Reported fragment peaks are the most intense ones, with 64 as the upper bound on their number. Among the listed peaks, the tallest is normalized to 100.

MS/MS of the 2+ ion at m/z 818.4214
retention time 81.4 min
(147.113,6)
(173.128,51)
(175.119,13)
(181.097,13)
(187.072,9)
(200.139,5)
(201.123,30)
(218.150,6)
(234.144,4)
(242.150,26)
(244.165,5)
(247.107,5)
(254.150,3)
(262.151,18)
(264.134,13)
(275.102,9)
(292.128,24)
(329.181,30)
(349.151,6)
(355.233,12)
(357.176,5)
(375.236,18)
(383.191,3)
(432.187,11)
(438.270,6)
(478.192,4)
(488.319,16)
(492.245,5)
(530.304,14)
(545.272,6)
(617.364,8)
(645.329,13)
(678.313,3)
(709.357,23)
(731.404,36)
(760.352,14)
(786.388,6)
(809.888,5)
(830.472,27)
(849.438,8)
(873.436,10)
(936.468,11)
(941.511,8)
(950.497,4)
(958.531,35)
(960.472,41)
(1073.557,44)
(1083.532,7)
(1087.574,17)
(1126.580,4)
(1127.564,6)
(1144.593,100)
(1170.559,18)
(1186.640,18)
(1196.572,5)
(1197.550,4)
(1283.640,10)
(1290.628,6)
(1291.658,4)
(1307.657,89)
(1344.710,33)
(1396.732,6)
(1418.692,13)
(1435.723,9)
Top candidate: SLQYGEQVNEILSR (confidence 0.99)
PTMs: none
Formula: C70H114N20O25
Calculated monoisotopic mass: 1634.8264 Da
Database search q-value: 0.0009
Protein match: DnaJ heat shock protein family (Hsp40) member C13 (Dnajc13, A0A8I6AFJ7)
Species: Rattus norvegicus
Stretches of unproven order: S1-L2
Fragment ions:
a(2): 173.128
y(1): 175.119
internal GE: 187.072
b(2): 201.123
internal LQ: 242.150
y(2): 262.151
internal QY-CO: 264.134
internal QY: 292.128
b(3): 329.181
internal QYG: 349.151
internal EQV: 357.176
y(3): 375.236
internal QYGE: 478.192
y(4): 488.319
b(4): 492.245
y(5): 617.364
y(11)-H2O++: 645.329
b(6): 678.313
y(12)-H2O++: 709.357
y(6): 731.404
y(7): 830.472
y(8)-NH3: 941.511
y(8): 958.531
y(9): 1087.574
y(10)-H2O: 1126.580
y(10)-NH3: 1127.564
y(10): 1144.593
y(11)-NH3: 1290.628
y(11): 1307.657
y(12)-NH3: 1418.692
y(12): 1435.723

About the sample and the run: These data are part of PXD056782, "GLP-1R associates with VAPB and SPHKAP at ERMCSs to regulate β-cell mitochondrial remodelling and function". Organism of origin: Rattus norvegicus. The study asks how the activated GLP-1 receptor in pancreatic beta cells links to mitochondrial remodelling. Anti-FLAG co-immunoprecipitates from rat INS-1 832/3 cells stably expressing SNAP/FLAG-tagged human GLP-1R were analysed by label-free LC-MS/MS to define receptor interactors under vehicle versus brief agonist stimulation. Experimental condition: material: beta cell line (insulinoma cells); extract: anti-FLAG co-immunoprecipitate, on-bead tryptic digest. The protease here was trypsin. MS instrument: Q Exactive | fragmentation: HCD.